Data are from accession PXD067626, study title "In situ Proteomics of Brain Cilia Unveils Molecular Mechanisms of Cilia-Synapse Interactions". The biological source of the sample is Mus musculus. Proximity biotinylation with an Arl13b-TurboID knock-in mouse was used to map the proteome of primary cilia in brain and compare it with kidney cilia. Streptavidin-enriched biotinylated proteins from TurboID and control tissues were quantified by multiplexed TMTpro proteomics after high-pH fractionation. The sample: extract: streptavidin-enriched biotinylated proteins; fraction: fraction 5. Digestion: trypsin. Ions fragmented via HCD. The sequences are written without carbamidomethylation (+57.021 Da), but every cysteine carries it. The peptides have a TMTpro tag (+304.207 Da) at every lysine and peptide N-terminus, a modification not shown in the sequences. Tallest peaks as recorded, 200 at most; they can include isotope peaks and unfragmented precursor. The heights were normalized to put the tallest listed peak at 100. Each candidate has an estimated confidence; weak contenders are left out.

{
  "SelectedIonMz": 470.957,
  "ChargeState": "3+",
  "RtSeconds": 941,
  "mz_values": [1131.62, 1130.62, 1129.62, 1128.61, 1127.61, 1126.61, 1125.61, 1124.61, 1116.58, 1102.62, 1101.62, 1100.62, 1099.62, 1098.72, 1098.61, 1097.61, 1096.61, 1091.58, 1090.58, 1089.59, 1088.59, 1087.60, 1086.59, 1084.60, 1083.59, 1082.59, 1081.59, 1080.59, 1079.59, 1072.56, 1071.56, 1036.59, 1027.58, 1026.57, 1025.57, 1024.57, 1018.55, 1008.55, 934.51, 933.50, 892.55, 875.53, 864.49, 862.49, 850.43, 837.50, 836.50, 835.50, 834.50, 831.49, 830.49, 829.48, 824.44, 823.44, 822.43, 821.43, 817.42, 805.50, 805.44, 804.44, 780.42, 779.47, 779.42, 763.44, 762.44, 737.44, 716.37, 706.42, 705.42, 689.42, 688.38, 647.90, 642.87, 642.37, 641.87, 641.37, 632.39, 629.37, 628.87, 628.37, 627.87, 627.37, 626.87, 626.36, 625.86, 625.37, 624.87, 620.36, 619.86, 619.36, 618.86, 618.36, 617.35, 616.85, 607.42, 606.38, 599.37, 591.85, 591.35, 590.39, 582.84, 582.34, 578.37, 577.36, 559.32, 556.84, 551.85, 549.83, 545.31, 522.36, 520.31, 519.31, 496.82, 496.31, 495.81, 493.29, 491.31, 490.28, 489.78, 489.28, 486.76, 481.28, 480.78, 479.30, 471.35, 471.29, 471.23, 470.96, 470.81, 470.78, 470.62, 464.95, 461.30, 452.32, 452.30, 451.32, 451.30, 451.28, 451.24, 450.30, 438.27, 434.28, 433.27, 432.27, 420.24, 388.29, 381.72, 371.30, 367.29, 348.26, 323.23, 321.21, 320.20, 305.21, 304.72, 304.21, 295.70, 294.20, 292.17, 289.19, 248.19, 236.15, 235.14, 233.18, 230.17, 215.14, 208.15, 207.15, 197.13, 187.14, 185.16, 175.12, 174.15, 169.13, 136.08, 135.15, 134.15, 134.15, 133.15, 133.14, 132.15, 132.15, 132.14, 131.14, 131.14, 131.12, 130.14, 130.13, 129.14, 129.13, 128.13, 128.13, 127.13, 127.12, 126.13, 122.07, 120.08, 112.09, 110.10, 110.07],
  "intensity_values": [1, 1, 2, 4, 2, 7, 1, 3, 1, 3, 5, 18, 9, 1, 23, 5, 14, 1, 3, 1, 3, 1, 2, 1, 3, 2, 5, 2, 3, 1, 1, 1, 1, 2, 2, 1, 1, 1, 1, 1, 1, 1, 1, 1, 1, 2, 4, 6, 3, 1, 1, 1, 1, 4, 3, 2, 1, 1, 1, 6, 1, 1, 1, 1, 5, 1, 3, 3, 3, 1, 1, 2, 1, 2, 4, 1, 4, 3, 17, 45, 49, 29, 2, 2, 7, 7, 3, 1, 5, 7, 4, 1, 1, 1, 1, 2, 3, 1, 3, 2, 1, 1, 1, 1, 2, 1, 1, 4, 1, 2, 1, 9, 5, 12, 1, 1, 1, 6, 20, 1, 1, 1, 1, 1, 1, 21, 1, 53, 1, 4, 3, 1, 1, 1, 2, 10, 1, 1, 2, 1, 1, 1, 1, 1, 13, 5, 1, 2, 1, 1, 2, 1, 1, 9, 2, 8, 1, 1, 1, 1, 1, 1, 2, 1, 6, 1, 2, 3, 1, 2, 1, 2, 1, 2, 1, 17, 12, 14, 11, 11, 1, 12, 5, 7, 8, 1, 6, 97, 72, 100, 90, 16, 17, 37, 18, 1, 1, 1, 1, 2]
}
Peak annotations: 451.32 (y1), 607.42 (y2), 304.21 (y2^2), 779.47 (y4), 892.55 (y5), 496.31 (y6^2), 420.24 (b1), 519.31 (b2), 632.39 (b3), 689.42 (b4), 804.44 (b5), 480.78 (b6^2), 590.39 (y2-NH3), 295.70 (y2-NH3^2), 705.42 (y3-NH3), 762.44 (y4-NH3), 381.72 (y4-NH3^2), 875.53 (y5-NH3), 438.27 (y5-NH3^2), 491.31 (a2), 464.95 (precursor-H2O^3), 470.96 (precursor^3), 112.09 (Imm-R-NH3), 305.21 (whole tag), 126.13 (reporter ion), 127.12 (reporter ion), 127.13 (reporter ion), 128.13 (reporter ion), 128.13 (reporter ion), 129.13 (reporter ion), 129.14 (reporter ion), 130.13 (reporter ion), 130.14 (reporter ion), 131.14 (reporter ion), 131.14 (reporter ion), 132.14 (reporter ion), 132.15 (reporter ion), 132.15 (reporter ion), 133.14 (reporter ion), 133.15 (reporter ion), 134.15 (reporter ion), 134.15 (reporter ion), 135.15 (reporter ion), 304.72 (y2^2 M+1), 452.32 (y1 M+1), 471.29 (precursor^3 M+1), 481.28 (b6^2 M+1), 496.82 (y6^2 M+1), 520.31 (b2 M+1), 763.44 (y4-NH3 M+1), 805.44 (b5 M+1)
Assignment: DVLGDRK - almost certain
PTMs: only the fixed ones
Chemical formula: C49[13C]14H109N13[15N]4O18
Theoretical neutral mass: 1409.8488 Da
Matched intensity: 60%
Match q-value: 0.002
Source protein: Unconventional myosin-Va (Myo5a, Q99104)
Neutral mass: 1409.849 Da
Order not shown by the fragments: none